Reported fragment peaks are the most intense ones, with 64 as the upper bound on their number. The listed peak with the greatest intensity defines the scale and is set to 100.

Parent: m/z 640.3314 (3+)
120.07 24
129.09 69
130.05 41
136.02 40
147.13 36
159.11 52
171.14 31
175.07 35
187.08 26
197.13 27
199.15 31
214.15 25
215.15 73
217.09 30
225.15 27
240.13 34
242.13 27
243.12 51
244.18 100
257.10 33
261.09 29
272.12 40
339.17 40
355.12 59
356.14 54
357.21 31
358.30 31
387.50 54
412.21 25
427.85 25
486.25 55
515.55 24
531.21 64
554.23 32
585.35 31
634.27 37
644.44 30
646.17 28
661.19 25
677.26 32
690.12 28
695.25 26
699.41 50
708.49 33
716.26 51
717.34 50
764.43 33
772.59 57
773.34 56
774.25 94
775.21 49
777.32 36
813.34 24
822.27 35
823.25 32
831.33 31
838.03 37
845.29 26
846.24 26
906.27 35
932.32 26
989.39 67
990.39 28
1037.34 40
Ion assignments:
- y1, 147.13
- y2, 244.18
- y3++, 187.08
- y4, 486.25
- y5, 585.35
- y6, 716.26
- y7, 845.29
- y8, 932.32
- y9, 989.39
- b2, 242.13
- b8, 831.33
- b15++, 774.25
- y1-H2O, 129.09
- b2-NH3, 225.15
- b8-H2O, 813.34
- a2, 214.15
- p-H2O+++, 634.27
- y9 isotope, 990.39
Likeliest peptide: IKDNSVSSVGSEMVIEPK
P(correct): 99%
Modifications: none
Elemental formula: C81H139N21O30S
Monoisotopic mass: 1917.9717 Da
Intensity explained: 31%
Backbone bonds with an ion: 11 of 17
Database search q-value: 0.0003
Precursor neutral mass: 1917.972 Da

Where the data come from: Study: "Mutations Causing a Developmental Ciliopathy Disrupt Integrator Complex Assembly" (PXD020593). Species in the dataset: Drosophila melanogaster and Homo sapiens. Sample conditions: strain: S2. Proteolytic enzyme: trypsin. The mass spectrometer used for acquisition was Orbitrap Fusion. Fragment masses are of low resolution, good to about 0.5 m/z.